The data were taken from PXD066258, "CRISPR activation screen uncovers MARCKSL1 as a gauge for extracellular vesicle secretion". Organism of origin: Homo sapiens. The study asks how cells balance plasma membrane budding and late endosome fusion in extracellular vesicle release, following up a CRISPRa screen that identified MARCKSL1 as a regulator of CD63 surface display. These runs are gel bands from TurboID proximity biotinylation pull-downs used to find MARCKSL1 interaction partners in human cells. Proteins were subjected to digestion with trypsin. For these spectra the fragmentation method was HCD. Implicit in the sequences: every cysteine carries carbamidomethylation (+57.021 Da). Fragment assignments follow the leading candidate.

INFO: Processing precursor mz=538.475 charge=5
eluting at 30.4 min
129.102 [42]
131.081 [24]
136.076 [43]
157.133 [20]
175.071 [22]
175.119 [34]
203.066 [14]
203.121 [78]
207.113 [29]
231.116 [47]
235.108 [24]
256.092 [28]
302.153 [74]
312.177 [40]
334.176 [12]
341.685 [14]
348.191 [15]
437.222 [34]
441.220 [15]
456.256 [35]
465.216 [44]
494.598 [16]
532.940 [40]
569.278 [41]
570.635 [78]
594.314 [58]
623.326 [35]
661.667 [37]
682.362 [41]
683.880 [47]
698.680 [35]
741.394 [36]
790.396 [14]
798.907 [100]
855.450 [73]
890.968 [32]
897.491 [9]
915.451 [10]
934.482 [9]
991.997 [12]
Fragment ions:
immonium Y 136.076
internal-DS-28 175.071
y1 175.119
internal-DS 203.066
a2 203.121
internal-AY-28 207.113
b2 231.116
internal-AY 235.108
b3 302.153
y2 312.177
internal-VAY 334.176
y5^2 341.685
internal-AYL 348.191
a4 437.222
y3 441.220
y11^3 456.256
b4 465.216
y12^3 494.598
y13^3 532.940
y4 569.278
y14^3 570.635
y15^3 594.314
y16^3 623.326
y17^3 661.667
y5 682.362
y11^2 683.880
y12^2 741.394
y13-17^2 790.396
y13^2 798.907
y14^2 855.450
y15^2 890.968
y7 897.491
y16^2 934.482
y17^2 991.997
Putative IDs:
#1 MVAYLQDSALDDERLASKLQEHR [99%]
PTMs: none
Calculated monoisotopic mass: 2687.3337 Da
Cleavages seen: 16 of 22
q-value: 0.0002
Order not fixed by the main ion series: M1-V2, L5-Q6, E13-A16, S17-K18